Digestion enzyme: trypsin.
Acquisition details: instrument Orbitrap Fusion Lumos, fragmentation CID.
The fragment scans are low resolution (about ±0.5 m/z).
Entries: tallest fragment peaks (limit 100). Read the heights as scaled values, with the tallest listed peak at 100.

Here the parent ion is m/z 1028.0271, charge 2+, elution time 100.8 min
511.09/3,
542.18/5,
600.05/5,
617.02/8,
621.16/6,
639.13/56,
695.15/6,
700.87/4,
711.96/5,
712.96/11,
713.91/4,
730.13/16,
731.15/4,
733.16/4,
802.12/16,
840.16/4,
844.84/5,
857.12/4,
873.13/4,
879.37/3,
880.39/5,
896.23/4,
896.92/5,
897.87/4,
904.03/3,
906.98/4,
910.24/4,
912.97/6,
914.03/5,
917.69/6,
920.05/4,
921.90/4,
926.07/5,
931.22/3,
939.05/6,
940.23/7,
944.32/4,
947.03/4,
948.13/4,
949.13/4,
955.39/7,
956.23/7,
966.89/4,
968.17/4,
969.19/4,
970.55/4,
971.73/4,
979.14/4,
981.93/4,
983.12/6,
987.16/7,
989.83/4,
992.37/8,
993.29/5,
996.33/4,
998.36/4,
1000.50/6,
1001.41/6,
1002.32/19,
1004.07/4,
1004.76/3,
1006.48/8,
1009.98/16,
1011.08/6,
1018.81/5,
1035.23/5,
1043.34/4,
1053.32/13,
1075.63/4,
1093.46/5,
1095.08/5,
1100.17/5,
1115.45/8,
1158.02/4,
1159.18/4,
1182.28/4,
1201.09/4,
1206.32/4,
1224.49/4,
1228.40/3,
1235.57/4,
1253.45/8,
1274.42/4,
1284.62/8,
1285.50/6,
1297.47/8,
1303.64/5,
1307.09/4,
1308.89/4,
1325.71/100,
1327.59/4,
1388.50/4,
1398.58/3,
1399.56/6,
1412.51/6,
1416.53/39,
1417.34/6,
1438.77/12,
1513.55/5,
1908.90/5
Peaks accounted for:
ion	m/z
y5	542.18
y6 +P	639.13
y7 +Y	802.12
y9 +EA	1002.32
y10 +I	1115.45
y11 +L	1228.40
y12 +P	1325.71
y13 +L	1438.77
b5	617.02
b6 +L	730.13
b8 +PL	940.23
b9 +I	1053.32
b11 +EA	1253.45
b12 +Y	1416.53
b13 +P	1513.55
y6-18	621.16
b5-17	600.05
b12-18	1398.58
b12-17	1399.56
a12	1388.50
b6 M+1	731.15
b12 M+1	1417.34
Putative peptide: LNEEMLPLIEAYPPPSNK 0.99
Molecular formula: C93H147N21O29S
Mass error: +0.1 ppm
Matched intensity: 47%
Bond coverage: 8 of 17
Order not fixed by the main ion series: L1-M5, E10-A11, P14-K18